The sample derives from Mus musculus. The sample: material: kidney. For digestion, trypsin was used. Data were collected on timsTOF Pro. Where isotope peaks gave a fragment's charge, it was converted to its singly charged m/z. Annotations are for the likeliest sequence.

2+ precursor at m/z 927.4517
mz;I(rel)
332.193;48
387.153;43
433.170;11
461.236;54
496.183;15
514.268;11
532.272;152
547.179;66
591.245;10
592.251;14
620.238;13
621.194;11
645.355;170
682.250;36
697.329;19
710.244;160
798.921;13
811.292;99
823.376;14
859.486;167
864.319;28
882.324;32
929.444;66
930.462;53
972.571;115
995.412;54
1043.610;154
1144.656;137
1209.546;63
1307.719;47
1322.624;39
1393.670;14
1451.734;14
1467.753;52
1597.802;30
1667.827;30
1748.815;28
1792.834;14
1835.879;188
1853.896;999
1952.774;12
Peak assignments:
y3	332.193
b4	387.153
y4	461.236
internal-C[Carbamidomethyl]YTA	496.183
y5	532.272
b5	547.179
y6	645.355
a6	682.250
b6	710.244
b7	811.292
y7	859.486
b8-H2O	864.319
b8	882.324
y8	972.571
b9	995.412
y9	1043.610
y10	1144.656
b10	1209.546
y11	1307.719
b11	1322.624
b12	1393.670
y12	1467.753
y14	1667.827
parent	1853.896
ID: ADAEC[Carbamidomethyl]YTALK[hydroxyisobutyryl]IAEANK
Probability: 90%
Theoretical neutral mass: 1852.8877 Da
Intensity explained: 84%
Bond coverage: 11 of 15
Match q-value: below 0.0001
Protein: Erlin-2 (Erlin2, Q8BFZ9)
Residues: 258-273
Neutral mass: 1852.889 Da